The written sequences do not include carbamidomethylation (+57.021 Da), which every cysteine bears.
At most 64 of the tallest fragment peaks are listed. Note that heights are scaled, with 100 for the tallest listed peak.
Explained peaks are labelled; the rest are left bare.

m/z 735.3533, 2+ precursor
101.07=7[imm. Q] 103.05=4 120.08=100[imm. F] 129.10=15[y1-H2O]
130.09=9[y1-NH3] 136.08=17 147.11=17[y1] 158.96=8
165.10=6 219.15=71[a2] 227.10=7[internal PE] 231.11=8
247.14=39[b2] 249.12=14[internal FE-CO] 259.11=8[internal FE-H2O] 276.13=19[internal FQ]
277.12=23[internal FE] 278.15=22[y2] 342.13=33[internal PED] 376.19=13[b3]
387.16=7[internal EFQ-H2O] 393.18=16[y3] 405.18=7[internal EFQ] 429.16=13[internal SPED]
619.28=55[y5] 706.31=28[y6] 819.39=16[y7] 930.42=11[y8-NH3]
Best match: VFEFQLSPEDMK (99%)
PTMs: none
Elemental formula: C67H100N14O21S
Calculated mass: 1468.6908 Da
Intensity explained: 93%
Bonds covered: 8 of 11
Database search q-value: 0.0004
Measured neutral mass: 1468.692 Da

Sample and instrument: Organism(s): Rattus norvegicus. Conditions of this sample: method: nanoLC-MS/MS, data-dependent acquisition, label-free. Cleavage enzyme: trypsin.